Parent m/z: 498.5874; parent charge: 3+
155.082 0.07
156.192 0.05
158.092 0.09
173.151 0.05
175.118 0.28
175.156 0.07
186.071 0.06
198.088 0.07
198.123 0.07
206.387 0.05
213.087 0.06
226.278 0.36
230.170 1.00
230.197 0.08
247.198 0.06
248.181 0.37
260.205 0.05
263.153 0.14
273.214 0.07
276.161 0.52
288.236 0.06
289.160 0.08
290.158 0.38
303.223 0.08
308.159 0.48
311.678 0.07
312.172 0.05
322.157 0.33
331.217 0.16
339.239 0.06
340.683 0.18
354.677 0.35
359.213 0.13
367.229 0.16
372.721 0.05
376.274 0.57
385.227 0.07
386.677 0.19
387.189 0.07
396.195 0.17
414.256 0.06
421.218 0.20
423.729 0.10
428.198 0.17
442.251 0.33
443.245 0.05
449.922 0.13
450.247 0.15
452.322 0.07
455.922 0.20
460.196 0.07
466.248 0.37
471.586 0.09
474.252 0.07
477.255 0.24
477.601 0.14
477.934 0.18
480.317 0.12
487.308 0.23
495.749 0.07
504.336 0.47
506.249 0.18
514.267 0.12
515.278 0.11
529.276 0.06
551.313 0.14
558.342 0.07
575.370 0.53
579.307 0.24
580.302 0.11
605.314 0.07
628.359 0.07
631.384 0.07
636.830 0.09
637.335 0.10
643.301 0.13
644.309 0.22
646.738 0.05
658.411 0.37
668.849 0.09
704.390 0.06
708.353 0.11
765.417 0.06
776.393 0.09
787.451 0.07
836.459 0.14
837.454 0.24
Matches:
  (+229.16)-EM(+15.99)HEM(+15.99)AQK(+229.16) | 99%
Modifications: a TMT 6/10/11-plex tag on the N-terminus, oxidation on M2, oxidation on M5 and a TMT 6/10/11-plex tag on K8 | Intensity explained: 38% | Bonds covered: 7 of 7 | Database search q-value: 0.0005 | Species: Homo sapiens | Observed mass: 1492.740 Da | Order not fixed by the main ion series: none
Fragment matches: 230.170 -> whole tag, 376.274 -> y1, 575.370 -> y3, 504.336 -> y2, 658.411 -> y4-CH4SO, 322.157 -> b3++, 442.251 -> b2-CH4SO, 579.307 -> b3-CH4SO, 477.255 -> precursor-CH4SO+++, 487.308 -> y2-NH3, 386.677 -> b4++, 506.249 -> b2, 331.217 -> a1, 359.213 -> b1, 643.301 -> b3, 708.353 -> b4-CH4SO, 460.196 -> b5++, 558.342 -> y3-NH3, 787.451 -> y5-CH4SO

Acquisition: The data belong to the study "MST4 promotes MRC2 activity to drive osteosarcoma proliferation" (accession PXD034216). Source species: Homo sapiens. Conditions of this sample: strain: SaOS-2; material: osteosarcoma cells; tmt mix: MST4 overexpression and empty vector control, three replicates each. Proteolysis: trypsin. Recorded with HCD fragmentation (instrument: Orbitrap Fusion).